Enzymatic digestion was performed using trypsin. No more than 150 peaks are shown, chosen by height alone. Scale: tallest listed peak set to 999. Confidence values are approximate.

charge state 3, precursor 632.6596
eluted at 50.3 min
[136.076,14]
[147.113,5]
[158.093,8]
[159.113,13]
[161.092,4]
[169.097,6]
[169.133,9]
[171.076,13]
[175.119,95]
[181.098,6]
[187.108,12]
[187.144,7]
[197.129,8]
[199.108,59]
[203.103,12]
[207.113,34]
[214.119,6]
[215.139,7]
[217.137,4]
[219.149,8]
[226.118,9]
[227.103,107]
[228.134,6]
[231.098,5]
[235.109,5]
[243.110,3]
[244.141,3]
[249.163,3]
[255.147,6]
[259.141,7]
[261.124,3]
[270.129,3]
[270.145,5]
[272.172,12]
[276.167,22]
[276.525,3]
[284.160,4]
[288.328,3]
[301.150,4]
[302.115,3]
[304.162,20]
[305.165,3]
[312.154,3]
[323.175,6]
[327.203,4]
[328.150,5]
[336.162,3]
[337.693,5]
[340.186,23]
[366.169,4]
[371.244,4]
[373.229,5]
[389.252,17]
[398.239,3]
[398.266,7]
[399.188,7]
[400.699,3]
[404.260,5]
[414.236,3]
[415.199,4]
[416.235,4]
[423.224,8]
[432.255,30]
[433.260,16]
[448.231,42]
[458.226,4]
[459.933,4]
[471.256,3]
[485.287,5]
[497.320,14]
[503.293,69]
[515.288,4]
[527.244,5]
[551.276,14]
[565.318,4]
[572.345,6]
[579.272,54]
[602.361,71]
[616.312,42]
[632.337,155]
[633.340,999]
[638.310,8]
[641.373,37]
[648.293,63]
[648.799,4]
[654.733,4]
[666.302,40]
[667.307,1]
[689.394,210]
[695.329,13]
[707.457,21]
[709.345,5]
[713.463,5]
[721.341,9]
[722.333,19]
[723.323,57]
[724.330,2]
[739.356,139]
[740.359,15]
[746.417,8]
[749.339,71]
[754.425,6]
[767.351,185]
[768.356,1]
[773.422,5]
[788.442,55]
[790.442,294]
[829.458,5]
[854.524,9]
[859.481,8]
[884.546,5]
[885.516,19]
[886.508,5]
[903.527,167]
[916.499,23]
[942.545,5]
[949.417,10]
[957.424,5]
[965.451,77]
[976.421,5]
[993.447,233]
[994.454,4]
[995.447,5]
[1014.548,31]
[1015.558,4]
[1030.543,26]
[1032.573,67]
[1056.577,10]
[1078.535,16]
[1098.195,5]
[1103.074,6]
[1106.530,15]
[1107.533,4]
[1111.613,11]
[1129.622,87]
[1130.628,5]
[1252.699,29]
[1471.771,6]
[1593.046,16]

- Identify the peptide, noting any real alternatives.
  1. RSFGMSTPELTSVNLTR (0.99)

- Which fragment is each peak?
  790.442  y7+
993.447  b9+
689.394  y6+
767.351  b7+
903.527  y8+
739.356  a7+
227.103  internal PE
175.119  y1+
1129.622  y10+
965.451  a9+
749.339  b7-H2O+
602.361  y5+
503.293  y4+
1032.573  y9+
648.293  b6-H2O+
199.108  internal TP
579.272  b5+
448.231  b4+
666.302  b6+
340.186  internal PEL
276.167  y2+
885.516  y8-H2O+
389.252  y3+
1078.535  a10+
740.359  a7+ isotope
1106.530  b10+
551.276  a5+
159.113  internal SV-CO
187.108  internal SV
1111.613  y10-H2O+
638.310  a6+
158.093  y1-NH3+
197.129  internal LT-H2O
187.144  internal LT-CO
259.141  y2-NH3+
215.139  internal LT
181.098  internal TP-H2O
228.134  internal NL
214.119  internal VN
169.097  internal SV-H2O
1130.628  y10+ isotope
976.421  b9-NH3+
886.508  y8-NH3+
485.287  y4-H2O+
773.422  y7-NH3+
328.150  internal TPE
994.454  b9+ isotope
327.203  internal VNL
1107.533  b10+ isotope
565.318  y10++
371.244  y3-H2O+
301.150  internal SVN
414.236  internal SVNL
244.141  b2+
768.356  b7+ isotope
667.307  b6+ isotope
Likely interfering peptide: SFNGAFGVNVPR/2 at m/z 632.83, with b2+ 235.109, y2+ 272.172, y6+ 641.373, y7+ 788.442, y8+ 859.481, y9+ 916.499, y10+ 1030.543